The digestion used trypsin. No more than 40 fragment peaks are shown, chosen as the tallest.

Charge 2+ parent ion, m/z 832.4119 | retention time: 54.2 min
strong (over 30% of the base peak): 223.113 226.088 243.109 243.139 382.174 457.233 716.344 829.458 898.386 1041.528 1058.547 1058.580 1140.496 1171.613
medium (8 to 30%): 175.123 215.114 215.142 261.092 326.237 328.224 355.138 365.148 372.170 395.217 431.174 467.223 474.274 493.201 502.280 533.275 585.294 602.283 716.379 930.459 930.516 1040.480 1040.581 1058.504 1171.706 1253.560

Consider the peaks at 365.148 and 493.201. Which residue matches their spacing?
The residue matching the gap of 128.053 is glutamine (Q), residue mass 128.059.

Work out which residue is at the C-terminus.
Arginine [R].

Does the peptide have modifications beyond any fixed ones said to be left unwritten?
The answer is no.

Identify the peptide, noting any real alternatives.
1. SYNQIQTINQELGR	99%

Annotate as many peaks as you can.
175.123 [y1], 215.114 [y2-NH3], 215.142 [internal TI], 223.113 [a2], 243.109 [internal NQ], 243.139 [internal EL], 365.148 [b3], 457.233 [y4-NH3], 474.274 [y4], 493.201 [b4], 585.294 [y5-NH3], 716.344 [b6-H2O], 716.379 [y6], 829.458 [y7], 930.459 [b8-H2O], 930.516 [y8], 1040.581 [y9-H2O], 1041.528 [y9-NH3], 1058.547 [y9], 1171.613 [y10]

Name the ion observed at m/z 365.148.
m/z: 365.148 | Ion: b3 | Description: the first 3 residues (SYN), charge 1+

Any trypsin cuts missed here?
Zero.